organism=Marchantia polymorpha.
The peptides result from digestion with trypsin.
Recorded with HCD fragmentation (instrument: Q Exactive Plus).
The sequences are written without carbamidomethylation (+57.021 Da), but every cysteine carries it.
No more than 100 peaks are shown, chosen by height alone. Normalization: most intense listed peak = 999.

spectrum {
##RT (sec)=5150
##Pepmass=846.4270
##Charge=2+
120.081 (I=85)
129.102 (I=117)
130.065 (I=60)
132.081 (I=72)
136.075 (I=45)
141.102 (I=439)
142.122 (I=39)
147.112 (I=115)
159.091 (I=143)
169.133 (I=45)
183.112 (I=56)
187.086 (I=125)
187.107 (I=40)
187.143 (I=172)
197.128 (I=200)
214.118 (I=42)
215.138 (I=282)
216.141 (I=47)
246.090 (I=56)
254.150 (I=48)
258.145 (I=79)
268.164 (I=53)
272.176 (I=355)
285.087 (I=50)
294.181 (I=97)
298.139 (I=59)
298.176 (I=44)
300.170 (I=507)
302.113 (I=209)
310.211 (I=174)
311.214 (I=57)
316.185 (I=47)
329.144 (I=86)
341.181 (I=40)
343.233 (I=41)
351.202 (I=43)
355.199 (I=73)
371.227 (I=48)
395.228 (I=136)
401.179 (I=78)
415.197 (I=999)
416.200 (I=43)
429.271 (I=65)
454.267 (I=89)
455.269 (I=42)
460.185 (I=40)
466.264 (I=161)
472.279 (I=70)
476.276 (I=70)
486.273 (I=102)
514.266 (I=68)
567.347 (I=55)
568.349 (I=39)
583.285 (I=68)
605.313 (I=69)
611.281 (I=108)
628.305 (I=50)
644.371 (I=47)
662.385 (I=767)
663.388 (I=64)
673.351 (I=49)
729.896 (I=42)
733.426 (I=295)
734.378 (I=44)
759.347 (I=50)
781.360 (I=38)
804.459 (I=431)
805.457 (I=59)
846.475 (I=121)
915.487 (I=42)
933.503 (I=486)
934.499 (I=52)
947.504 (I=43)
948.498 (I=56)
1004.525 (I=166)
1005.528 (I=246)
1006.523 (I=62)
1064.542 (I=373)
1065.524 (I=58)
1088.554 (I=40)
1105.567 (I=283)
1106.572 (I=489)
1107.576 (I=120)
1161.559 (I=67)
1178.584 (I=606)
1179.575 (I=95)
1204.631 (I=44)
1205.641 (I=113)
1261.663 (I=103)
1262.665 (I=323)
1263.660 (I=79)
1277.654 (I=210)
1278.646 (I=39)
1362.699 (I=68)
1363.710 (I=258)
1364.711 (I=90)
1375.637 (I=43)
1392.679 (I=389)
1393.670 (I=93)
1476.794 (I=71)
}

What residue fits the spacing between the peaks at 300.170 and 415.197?
The spacing of 115.027 matches aspartate (D), whose residue mass is 115.027.

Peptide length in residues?
It contains 15 residues.

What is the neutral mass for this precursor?
First m/z − 1.00728, then × 2: 1690.839 Da.

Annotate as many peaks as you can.
147.112: y1+; 294.181: y2+; 395.228: y3+; 466.264: y4+; 662.385: y6+; 733.426: y7+; 804.459: y8+; 933.503: y9+; 1064.542: y10+; 1178.584: y11+; 1277.654: y12+; 1392.679: y13+; 300.170: b2+; 415.197: b3+; 514.266: b4+; 628.305: b5+; 759.347: b6+; 129.102: y1-H2O+; 644.371: y6-H2O+; 915.487: y9-H2O+; 1161.559: y11-NH3+; 611.281: b5-NH3+; 272.176: a2+; 486.273: a4+; 169.133: internal-PV-CO; 197.128: internal-PV; 214.118: internal-VN; 246.090: internal-NM; 268.164: internal-APV; 302.113: internal-WD; 329.144: internal-DVN; 401.179: internal-WDV; 460.185: internal-DVNM; 120.081: Imm-F; 159.091: Imm-W; 416.200: b3+ isotope; 663.388: y6+ isotope; 805.457: y8+ isotope; 934.499: y9+ isotope; 1278.646: y12+ isotope; 1393.670: y13+ isotope

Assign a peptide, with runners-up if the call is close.
- LWDVNMEAAPVATFK - 0.99